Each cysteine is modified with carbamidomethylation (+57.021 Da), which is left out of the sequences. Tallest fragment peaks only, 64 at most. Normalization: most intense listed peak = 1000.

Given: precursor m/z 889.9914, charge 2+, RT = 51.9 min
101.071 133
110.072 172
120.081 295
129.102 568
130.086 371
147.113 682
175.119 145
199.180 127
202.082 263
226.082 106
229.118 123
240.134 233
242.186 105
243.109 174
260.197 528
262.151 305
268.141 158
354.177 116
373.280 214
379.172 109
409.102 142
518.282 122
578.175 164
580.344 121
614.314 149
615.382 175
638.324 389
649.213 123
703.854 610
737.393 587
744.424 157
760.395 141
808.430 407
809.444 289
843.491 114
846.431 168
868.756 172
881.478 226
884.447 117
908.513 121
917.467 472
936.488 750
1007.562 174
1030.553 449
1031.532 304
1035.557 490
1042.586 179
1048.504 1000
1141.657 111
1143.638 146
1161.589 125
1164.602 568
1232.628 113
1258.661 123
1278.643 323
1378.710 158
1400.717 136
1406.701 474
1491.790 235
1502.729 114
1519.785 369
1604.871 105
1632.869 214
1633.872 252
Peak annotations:
m/z 147.11: y1
m/z 260.20: y2
m/z 373.28: y3
m/z 615.38: y5
m/z 744.42: y6
m/z 843.49: y7
m/z 1042.59: y9
m/z 1141.66: y10
m/z 268.14: b2
m/z 638.32: b5
m/z 737.39: b6
m/z 808.43: b7
m/z 936.49: b8
m/z 1035.56: b9
m/z 518.28: b9^2
m/z 1164.60: b10
m/z 1278.64: b11
m/z 1406.70: b12
m/z 703.85: b12^2
m/z 1519.79: b13
m/z 760.40: b13^2
m/z 1632.87: b14
m/z 129.10: y1-H2O
m/z 130.09: y1-NH3
m/z 242.19: y2-H2O
m/z 379.17: b3-NH3
m/z 1007.56: a9
m/z 1378.71: a12
m/z 1491.79: a13
m/z 1604.87: a14
m/z 881.48: p-NH3^2
m/z 229.12: int EV
m/z 243.11: int NQ
m/z 101.07: Q immonium
m/z 1633.87: b14 isotope
Possible sequences:
  (pyro)-QRQLEVAQVENQLLK (prob. 99%)
Elemental formula: C77H131N23O25
Theoretical neutral mass: 1777.9686 Da
Mass error: -0.2 ppm
Explained intensity: 62%
Bond coverage: 11 of 14
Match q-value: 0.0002
Source protein: Myocardial zonula adherens protein (MYZAP, P0CAP1)
Neutral mass: 1777.968 Da
Residues the ladder does not order: Q1-R2, Q3-E5

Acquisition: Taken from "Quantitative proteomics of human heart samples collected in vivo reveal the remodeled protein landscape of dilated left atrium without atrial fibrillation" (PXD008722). The sample was prepared from Homo sapiens. Sample conditions: material: right atrium biopsy; clinical group: mitral valve regurgitation; fraction: 11. For digestion, trypsin was used. The instrument was Q Exactive, and the fragmentation method was HCD.